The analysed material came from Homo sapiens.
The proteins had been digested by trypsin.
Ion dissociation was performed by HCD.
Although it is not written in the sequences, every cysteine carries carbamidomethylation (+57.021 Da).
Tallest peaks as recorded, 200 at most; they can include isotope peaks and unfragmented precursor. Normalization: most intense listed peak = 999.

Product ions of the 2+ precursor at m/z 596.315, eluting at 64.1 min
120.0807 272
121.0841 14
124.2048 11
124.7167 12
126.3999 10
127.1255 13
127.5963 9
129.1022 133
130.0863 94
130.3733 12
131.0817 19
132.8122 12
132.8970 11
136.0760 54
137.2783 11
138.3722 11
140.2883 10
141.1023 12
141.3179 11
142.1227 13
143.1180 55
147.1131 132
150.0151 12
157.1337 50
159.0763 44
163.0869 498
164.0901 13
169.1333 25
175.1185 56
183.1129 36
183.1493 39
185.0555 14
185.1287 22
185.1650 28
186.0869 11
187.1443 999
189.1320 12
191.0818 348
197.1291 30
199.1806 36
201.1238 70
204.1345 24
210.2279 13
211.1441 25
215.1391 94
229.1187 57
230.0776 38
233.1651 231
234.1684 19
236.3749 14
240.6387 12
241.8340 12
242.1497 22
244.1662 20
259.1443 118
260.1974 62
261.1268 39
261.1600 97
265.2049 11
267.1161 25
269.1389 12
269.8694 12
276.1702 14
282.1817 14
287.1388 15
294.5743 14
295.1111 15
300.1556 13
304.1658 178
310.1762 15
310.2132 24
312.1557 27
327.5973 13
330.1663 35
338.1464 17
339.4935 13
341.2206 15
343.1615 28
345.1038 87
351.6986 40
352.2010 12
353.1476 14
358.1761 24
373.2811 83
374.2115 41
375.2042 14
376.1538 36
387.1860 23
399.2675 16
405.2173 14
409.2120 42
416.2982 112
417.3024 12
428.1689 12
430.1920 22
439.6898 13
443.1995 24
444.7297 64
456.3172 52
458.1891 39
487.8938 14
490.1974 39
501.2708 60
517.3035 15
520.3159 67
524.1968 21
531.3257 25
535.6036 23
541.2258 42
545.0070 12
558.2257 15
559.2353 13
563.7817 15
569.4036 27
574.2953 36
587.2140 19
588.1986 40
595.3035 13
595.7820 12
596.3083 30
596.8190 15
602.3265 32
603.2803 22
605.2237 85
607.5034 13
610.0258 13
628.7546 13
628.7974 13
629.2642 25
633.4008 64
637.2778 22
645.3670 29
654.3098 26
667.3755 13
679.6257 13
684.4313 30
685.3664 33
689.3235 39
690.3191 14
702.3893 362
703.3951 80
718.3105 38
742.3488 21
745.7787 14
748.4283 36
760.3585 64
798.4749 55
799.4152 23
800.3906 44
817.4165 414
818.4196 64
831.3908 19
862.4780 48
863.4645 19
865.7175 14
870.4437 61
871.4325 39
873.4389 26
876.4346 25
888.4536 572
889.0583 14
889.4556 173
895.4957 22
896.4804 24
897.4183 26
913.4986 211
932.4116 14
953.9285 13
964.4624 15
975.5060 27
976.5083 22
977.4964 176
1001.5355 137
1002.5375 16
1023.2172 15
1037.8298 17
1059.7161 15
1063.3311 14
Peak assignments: 147.1131 y1 +K | 260.1974 y2 +L | 416.2982 y3 +R | 531.3257 y4 +D | 645.3670 y5 +N | 702.3893 y6 +G | 351.6986 y6^2+ | 817.4165 y7 +D | 409.2120 y7^2+ | 888.4536 y8 +A | 444.7297 y8^2+ | 1001.5355 y9 +L | 501.2708 y9^2+ | 191.0818 b1 +[Carbamyl]-F | 304.1658 b2 +L | 375.2042 b3 +A | 129.1022 y1-H2O | 130.0863 y1-NH3 | 399.2675 y3-NH3 | 685.3664 y6-NH3 | 800.3906 y7-NH3 | 870.4437 y8-H2O | 871.4325 y8-NH3 | 163.0869 a1 | 276.1702 a2 | 596.3083 p^2+ | 157.1337 int. LA-CO | 185.1287 int. LA | 230.0776 int. ND | 300.1556 int. LAD | 443.1995 int. GNDR | 120.0807 Imm-F | 121.0841 Imm-F 13C | 164.0901 a1 13C | 352.2010 y6^2+ 13C | 417.3024 y3 13C | 703.3951 y6 13C | 818.4196 y7 13C | 889.4556 y8 13C | 1002.5375 y9 13C
Possible sequences:
  [Carbamyl]-FLADGNDRLK 0.90
Modified residues: carbamylation on the N-terminus
Molecular formula: C51H82N16O17
Calculated monoisotopic mass: 1190.6044 Da
Matched intensity: 46%
Bonds covered: 9 of 9
Source protein: Protein unc-45 homolog B (UNC45B, Q8IWX7)
Taxon: Homo sapiens
Precursor neutral mass: 1190.615 Da